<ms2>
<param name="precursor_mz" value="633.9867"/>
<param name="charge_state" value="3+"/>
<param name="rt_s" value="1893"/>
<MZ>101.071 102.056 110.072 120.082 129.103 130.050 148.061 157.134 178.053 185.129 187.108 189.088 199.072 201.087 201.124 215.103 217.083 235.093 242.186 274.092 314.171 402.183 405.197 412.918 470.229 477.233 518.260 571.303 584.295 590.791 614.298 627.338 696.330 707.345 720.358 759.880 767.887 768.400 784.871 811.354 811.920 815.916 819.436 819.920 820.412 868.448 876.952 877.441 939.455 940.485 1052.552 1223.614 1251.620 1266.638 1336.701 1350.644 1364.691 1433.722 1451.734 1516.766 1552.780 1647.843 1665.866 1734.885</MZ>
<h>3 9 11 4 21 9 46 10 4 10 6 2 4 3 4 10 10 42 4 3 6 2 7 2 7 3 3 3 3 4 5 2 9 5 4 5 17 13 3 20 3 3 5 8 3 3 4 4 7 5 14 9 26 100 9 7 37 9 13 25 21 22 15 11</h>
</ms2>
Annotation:
102.056  Imm-E
110.072  Imm-H
130.050  y1-H2O
148.061  y1
157.134  a2
185.129  b2
189.088  int. ST
201.087  int. AE
201.124  int. LS
217.083  y2-H2O
235.093  y2
314.171  b3
477.233  b4
614.298  b5
767.887  b14-H2O²⁺
876.952  b16²⁺
1223.614  a11
1251.620  b11
1336.701  a12
1364.691  b12
1433.722  b13-H2O
1451.734  b13
1552.780  b14
1647.843  b15-H2O
1665.866  b15
1734.885  b16-H2O
Putative peptide: LAEYHAKATEHLSTLSE
Est. probability: 0.99
Modifications: none
Precursor error: +0.5 ppm
Intensity explained: 52%
Cleavages seen: 10 of 16
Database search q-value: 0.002
Taxon: Homo sapiens
Stretches of unproven order: L1-A2, A6-H11

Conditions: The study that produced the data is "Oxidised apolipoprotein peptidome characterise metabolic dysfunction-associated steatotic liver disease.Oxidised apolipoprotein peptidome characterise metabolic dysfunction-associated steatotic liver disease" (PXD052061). The sample was sourced from Homo sapiens. The sample: material: serum. No protease was added before measurement. For these measurements the instrument was Q Exactive.